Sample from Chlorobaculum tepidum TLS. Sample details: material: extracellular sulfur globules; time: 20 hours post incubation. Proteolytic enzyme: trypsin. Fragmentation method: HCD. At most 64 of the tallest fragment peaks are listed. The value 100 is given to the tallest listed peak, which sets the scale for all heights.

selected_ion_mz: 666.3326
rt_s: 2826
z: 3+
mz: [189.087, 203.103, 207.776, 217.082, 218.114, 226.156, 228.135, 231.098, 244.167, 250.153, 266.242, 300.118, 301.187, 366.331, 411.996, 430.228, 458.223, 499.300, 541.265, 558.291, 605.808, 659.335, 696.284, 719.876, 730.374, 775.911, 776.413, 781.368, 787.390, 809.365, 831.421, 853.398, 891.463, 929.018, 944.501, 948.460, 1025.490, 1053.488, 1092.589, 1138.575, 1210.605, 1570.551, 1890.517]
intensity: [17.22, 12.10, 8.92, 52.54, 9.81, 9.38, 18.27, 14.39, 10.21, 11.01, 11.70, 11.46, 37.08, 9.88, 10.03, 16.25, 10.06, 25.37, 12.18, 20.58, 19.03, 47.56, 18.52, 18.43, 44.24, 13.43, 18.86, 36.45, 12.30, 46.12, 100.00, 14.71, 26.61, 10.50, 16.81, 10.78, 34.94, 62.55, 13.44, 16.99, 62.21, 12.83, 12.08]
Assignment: QSDLMIVAGTVTMKM[Oxidation]AER (toss-up, 40%) or QSDLMIVAGTVTM[Oxidation]KMAER (long shot, 20%)
Same sequence; the site is what is uncertain.
Neutral mass: 1995.976 Da
Peak assignments (best match):
ion	m/z
y11^2+	605.808
y6	781.368
y16^2+	891.463
y11	1210.605